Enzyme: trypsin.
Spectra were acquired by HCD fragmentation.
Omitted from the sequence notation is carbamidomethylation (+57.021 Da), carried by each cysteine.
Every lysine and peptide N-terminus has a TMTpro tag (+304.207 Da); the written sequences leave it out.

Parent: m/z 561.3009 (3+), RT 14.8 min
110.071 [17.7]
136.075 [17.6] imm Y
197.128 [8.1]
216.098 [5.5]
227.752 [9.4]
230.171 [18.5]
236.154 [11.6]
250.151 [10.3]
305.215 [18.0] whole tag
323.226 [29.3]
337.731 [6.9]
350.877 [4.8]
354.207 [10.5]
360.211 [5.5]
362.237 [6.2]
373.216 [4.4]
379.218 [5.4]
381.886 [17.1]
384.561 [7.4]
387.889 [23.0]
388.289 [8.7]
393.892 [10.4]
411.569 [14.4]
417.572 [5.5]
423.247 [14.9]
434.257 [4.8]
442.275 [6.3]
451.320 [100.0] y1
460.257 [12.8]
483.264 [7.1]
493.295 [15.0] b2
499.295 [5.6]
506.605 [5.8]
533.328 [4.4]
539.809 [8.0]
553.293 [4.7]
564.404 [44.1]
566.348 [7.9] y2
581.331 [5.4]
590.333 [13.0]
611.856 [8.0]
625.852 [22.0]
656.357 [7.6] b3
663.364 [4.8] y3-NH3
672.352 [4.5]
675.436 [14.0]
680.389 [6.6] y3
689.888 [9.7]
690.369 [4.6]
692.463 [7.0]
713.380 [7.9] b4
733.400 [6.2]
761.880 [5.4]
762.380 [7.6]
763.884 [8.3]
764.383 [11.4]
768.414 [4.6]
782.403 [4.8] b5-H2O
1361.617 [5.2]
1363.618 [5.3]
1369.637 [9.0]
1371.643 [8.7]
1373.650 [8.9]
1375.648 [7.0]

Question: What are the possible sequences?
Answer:
* STYGSTTNDK (confidence 99%)

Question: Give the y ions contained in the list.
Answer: y1, y2 and y3.

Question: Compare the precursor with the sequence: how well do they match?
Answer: m/z (calc) = 561.3011; error = -0.4 ppm.

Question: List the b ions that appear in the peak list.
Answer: b2, b3 and b4.

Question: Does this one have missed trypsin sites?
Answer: Missed cleavages: none.